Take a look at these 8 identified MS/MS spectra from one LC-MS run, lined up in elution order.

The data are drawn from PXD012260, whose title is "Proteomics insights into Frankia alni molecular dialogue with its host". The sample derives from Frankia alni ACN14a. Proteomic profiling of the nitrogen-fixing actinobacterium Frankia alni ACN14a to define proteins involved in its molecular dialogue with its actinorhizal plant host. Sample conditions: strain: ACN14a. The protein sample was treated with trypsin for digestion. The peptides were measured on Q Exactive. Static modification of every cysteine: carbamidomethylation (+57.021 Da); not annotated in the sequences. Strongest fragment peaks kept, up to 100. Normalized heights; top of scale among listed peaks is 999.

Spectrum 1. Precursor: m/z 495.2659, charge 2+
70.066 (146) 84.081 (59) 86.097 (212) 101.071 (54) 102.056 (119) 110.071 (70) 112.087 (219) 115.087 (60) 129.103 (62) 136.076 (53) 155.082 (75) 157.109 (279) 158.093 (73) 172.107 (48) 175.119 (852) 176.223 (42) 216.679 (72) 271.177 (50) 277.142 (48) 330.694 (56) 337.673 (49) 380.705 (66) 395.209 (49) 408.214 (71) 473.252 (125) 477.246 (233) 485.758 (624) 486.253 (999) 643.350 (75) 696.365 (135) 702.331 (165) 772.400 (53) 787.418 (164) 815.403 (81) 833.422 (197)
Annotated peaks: Imm-L/I = 86.097, Imm-H = 110.071, Imm-R-NH3 = 112.087, Imm-Y = 136.076, y1-H2O = 157.109, y1-NH3 = 158.093, y1 = 175.119, y2-NH3 = 271.177, b2-NH3 = 277.142, b3 = 395.209, b7++ = 408.214, p-H2O++ = 486.253, y6 = 696.365, b6 = 702.331, a7 = 787.418, b7 = 815.403, y7 = 833.422
Likeliest peptide: RHTGSYLR
Chance of being right: 99%

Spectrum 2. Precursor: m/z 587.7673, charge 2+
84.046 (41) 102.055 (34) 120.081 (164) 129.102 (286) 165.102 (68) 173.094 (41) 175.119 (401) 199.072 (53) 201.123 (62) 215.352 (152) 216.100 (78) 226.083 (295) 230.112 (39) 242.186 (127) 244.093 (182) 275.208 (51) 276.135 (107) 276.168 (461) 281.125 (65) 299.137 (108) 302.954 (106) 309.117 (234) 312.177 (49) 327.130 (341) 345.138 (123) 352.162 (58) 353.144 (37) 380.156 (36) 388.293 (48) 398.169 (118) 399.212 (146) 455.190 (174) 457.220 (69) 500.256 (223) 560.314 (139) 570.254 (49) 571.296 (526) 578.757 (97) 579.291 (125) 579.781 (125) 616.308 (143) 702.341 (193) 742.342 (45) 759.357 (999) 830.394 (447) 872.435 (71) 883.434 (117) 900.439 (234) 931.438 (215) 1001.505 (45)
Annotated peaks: Imm-E-H2O = 84.046, a1 = 102.055, internal TA = 173.094, y1 = 175.119, a2 = 216.100, b2-H2O = 226.083, internal TAG = 230.112, b2 = 244.093, y2 = 312.177, b3-H2O = 327.130, b3 = 345.138, b4-H2O = 398.169, y3 = 399.212, b5-H2O = 455.190, y9-H2O++ = 457.220, y4 = 500.256, y5 = 571.296, p-H2O++ = 578.757, y6 = 702.341, y7-NH3 = 742.342, y7 = 759.357, y8 = 830.394, y9 = 931.438
Likeliest peptide: ENTAGMATSHR
Chance of being right: 99%

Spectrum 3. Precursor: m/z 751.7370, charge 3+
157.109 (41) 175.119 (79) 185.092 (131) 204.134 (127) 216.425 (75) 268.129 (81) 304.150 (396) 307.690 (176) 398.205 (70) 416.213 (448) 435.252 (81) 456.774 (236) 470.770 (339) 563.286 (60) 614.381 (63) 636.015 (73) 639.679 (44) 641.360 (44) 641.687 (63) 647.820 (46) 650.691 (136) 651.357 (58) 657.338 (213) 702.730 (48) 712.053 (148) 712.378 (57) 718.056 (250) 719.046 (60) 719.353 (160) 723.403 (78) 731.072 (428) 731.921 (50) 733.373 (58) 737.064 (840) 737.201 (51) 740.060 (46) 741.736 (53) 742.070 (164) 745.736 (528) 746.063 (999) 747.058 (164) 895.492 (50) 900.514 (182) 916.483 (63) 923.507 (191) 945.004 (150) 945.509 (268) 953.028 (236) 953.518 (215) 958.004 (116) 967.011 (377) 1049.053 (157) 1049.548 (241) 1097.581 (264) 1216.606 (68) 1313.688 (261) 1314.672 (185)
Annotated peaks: y3 = 304.150, b5++ = 307.690, b8++ = 435.252, b9++ = 470.770, b5 = 614.381, y13++ = 657.338, b14-NH3++ = 723.403, b14++ = 731.921, p-H2O+++ = 745.736, p-NH3+++ = 746.063, b18-NH3++ = 916.483, b9-NH3 = 923.507, b19-NH3++ = 967.011, y21++ = 1049.053, y21++ isotope = 1049.548, y12 = 1216.606
Likeliest peptide: RITSRPASAPPTARPTSTTPST
Chance of being right: 90%

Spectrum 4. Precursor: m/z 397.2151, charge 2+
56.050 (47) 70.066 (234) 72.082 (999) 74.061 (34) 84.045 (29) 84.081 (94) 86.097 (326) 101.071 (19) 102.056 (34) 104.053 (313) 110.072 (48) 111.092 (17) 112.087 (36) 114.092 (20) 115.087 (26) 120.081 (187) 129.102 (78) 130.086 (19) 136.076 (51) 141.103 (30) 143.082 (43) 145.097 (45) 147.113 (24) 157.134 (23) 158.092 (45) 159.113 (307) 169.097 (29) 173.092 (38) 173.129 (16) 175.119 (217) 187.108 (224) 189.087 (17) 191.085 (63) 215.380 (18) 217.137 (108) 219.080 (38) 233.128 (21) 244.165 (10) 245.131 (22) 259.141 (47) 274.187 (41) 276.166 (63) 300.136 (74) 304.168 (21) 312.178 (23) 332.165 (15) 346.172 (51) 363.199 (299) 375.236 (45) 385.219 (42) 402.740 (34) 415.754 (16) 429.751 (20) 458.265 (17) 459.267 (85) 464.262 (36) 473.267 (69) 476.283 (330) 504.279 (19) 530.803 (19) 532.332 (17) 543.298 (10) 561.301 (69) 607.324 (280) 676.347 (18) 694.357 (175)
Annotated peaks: Imm-V = 72.082, Imm-T = 74.061, Imm-L/I = 86.097, Imm-M = 104.053, Imm-R-NH3 = 112.087, y1-NH3 = 158.092, a2 = 159.113, b2-H2O = 169.097, y1 = 175.119, b2 = 187.108, internal ST = 189.087, internal SM-CO = 191.085, internal MI-CO = 217.137, internal SM = 219.080, internal MI = 245.131, y2-NH3 = 259.141, y2 = 276.166, b3-H2O = 300.136, y5++ = 304.168, internal SMI = 332.165, y3-NH3 = 346.172, y3 = 363.199, y4 = 476.283, y5 = 607.324, y6-H2O = 676.347, y6 = 694.357
Likeliest peptide: VSMISTR
Chance of being right: 99%

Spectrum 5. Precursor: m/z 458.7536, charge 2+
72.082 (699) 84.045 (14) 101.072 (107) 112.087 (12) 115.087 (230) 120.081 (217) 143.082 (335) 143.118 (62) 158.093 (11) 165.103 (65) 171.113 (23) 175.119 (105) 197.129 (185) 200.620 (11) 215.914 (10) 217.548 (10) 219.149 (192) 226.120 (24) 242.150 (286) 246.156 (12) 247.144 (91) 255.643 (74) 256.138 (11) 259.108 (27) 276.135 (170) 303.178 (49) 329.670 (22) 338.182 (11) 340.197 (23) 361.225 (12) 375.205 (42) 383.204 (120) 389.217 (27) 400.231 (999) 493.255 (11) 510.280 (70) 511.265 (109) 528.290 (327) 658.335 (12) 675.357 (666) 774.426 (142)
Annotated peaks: Imm-V = 72.082, Imm-Q-NH3 = 84.045, Imm-Q = 101.072, Imm-R-NH3 = 112.087, a2 = 115.087, Imm-F = 120.081, b2 = 143.082, internal AV-CO = 143.118, y1-NH3 = 158.093, internal AV = 171.113, y1 = 175.119, y4++ = 200.620, internal VF-CO = 219.149, internal QP = 226.120, b3 = 242.150, y2 = 246.156, internal VF = 247.144, y5-NH3++ = 256.138, internal FQ = 276.135, y3 = 303.178, y6-NH3++ = 329.670, y6++ = 338.182, a4 = 361.225, internal VFQ = 375.205, y4-NH3 = 383.204, b4 = 389.217, y4 = 400.231, y5-NH3 = 511.265, y5 = 528.290, y6-NH3 = 658.335, y6 = 675.357, y7 = 774.426
Likeliest peptide: AAVFQPGAR
Chance of being right: 99%

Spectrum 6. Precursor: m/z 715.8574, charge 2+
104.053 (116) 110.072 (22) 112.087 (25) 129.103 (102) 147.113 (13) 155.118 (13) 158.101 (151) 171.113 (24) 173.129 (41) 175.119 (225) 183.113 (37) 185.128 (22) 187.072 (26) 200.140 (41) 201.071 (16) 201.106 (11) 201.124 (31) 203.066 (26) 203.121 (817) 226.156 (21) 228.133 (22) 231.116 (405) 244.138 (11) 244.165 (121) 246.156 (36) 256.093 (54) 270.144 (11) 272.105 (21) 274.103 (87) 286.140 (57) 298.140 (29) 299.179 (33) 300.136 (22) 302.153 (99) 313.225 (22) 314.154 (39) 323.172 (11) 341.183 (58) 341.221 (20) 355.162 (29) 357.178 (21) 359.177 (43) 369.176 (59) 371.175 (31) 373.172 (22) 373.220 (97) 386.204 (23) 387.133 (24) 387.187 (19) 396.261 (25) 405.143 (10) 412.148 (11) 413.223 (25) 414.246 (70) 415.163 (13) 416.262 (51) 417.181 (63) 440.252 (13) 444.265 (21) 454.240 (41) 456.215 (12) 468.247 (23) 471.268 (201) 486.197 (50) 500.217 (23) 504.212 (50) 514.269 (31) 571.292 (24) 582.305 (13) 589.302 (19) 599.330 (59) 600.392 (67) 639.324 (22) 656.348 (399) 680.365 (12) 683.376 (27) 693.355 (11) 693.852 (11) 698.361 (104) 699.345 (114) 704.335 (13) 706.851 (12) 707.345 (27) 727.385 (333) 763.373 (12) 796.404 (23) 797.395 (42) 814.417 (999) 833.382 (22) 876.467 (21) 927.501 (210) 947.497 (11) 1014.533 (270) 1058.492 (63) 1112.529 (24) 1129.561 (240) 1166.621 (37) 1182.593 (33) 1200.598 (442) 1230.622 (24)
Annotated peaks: Imm-M = 104.053, Imm-R-NH3 = 112.087, internal VA = 171.113, internal SI-CO = 173.129, y1 = 175.119, internal SI-H2O = 183.113, internal AD = 187.072, internal SI = 201.124, internal DS = 203.066, a2 = 203.121, b2 = 231.116, y2 = 246.156, internal ADS-H2O = 256.093, internal ADS = 274.103, internal VAD = 286.140, b3 = 302.153, internal VADS = 373.172, internal ADSI = 387.187, y4 = 414.246, b4 = 417.181, y5-NH3 = 454.240, y5 = 471.268, b5-H2O = 486.197, b5 = 504.212, y6-NH3 = 582.305, y6 = 599.330, y7-NH3 = 639.324, y7 = 656.348, b7 = 704.335, p-H2O++ = 706.851, p-NH3++ = 707.345, y8 = 727.385, y9-H2O = 796.404, y9-NH3 = 797.395, y9 = 814.417, y10 = 927.501, y11 = 1014.533, y12-NH3 = 1112.529, y12 = 1129.561, y13-H2O = 1182.593, y13 = 1200.598
Likeliest peptide: MVADSISAGQGPAAR
Chance of being right: 99%

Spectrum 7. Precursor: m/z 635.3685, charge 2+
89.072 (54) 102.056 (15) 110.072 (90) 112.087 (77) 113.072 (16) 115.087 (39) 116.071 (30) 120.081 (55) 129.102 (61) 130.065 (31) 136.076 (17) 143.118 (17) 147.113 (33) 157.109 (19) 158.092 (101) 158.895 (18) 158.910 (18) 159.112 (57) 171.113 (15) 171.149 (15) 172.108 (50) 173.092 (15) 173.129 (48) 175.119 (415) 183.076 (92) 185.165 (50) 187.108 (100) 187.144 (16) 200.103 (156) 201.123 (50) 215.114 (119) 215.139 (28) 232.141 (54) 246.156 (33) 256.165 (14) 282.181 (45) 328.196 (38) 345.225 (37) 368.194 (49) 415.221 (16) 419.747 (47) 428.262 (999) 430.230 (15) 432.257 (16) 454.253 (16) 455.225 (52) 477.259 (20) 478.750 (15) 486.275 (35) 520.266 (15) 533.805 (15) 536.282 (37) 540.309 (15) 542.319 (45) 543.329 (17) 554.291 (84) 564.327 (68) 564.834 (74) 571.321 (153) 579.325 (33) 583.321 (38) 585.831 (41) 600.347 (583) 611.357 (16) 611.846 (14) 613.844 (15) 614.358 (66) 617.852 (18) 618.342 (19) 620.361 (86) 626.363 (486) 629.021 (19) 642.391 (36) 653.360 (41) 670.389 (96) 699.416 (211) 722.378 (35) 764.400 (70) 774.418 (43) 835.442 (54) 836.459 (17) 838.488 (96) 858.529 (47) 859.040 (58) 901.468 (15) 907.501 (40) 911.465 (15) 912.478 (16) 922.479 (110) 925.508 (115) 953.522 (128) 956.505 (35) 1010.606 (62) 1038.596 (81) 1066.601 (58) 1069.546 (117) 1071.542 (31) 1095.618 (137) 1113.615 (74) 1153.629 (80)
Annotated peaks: Imm-R-NH3 = 112.087, internal IG-CO = 143.118, y1-H2O = 157.109, y1-NH3 = 158.092, a2 = 159.112, internal IG = 171.113, internal SL-CO = 173.129, y1 = 175.119, b2 = 187.108, internal SL = 201.123, y2-NH3 = 215.114, y2 = 232.141, b3-H2O = 282.181, y3-NH3 = 328.196, y3 = 345.225, b4 = 415.221, b8++ = 419.747, y8++ = 428.262, y4 = 432.257, b9-H2O++ = 454.253, y9-NH3++ = 477.259, y10-NH3++ = 533.805, y10++ = 542.319, a5 = 543.329, b5-NH3 = 554.291, b5 = 571.321, y6-NH3 = 583.321, y11++ = 585.831, y6 = 600.347, p-H2O++ = 626.363, a6 = 642.391, b6-NH3 = 653.360, b6 = 670.389, y7 = 699.416, b9-H2O = 907.501, b9 = 925.508, y9-NH3 = 953.522, a10 = 1010.606, b10 = 1038.596, y10-NH3 = 1066.601, b11 = 1095.618, y11-NH3 = 1153.629
Likeliest peptide: VSLDRVPASIGR
Chance of being right: 99%
Probable second peptide in the scan: AQFSAGQYVAAR, 2+, precursor 634.82. Ions: b2 = 200.103, y2 = 246.156, y5 = 579.325, y8 = 835.442, y9 = 922.479, y10 = 1069.546

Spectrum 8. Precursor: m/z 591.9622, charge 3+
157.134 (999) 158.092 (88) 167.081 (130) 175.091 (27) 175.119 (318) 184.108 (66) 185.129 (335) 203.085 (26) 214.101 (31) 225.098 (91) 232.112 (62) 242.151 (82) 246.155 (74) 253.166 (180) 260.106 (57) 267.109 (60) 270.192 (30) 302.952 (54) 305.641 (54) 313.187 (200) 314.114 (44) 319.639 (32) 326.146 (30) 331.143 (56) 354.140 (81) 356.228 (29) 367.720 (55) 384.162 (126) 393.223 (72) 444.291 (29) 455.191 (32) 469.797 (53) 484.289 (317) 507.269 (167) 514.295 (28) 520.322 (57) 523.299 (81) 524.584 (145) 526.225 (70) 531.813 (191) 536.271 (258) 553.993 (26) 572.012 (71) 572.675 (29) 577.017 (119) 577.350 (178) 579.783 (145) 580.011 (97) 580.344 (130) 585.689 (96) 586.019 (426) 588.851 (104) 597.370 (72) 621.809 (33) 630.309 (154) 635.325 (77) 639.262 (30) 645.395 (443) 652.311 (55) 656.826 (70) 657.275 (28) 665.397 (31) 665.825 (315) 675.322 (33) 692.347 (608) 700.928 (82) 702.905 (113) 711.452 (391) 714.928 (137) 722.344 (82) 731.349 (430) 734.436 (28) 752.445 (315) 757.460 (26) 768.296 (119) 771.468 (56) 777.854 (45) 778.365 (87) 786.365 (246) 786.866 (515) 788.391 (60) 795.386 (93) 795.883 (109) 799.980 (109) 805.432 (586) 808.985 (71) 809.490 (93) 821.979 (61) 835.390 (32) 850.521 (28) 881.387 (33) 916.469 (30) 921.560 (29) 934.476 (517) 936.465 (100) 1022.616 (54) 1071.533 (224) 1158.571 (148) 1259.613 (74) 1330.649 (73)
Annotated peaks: a2 = 157.134, y1-NH3 = 158.092, internal MA-CO = 175.091, y1 = 175.119, b2 = 185.129, internal MA = 203.085, internal SH = 225.098, internal QM-CO = 232.112, internal LQ = 242.151, y2 = 246.155, internal QM = 260.106, internal HE = 267.109, b3 = 313.187, internal TSH = 326.146, internal QMA = 331.143, internal SHE = 354.140, y3 = 393.223, internal TSHE = 455.191, y4 = 507.269, y9++ = 536.271, y10++ = 579.783, y11++ = 630.309, y5 = 635.325, y12-H2O++ = 656.826, y12++ = 665.825, y6-NH3 = 675.322, y6 = 692.347, y13-H2O++ = 722.344, y13++ = 731.349, y14-H2O++ = 786.365, y14-NH3++ = 786.866, y14++ = 795.386, y14++ isotope = 795.883, y7 = 805.432, y8-H2O = 916.469, y8 = 934.476, y9 = 1071.533, y10 = 1158.571, y11 = 1259.613, y12 = 1330.649
Likeliest peptide: ALQMATSHELGQNFAR
Chance of being right: 99%
Probable second peptide in the scan: LRVDIHTARPGIVIGR, 3+, precursor 591.69. Ions: b2 = 270.192, y4 = 444.291, b4 = 484.289, b5 = 597.370, y7 = 711.452, b6 = 734.436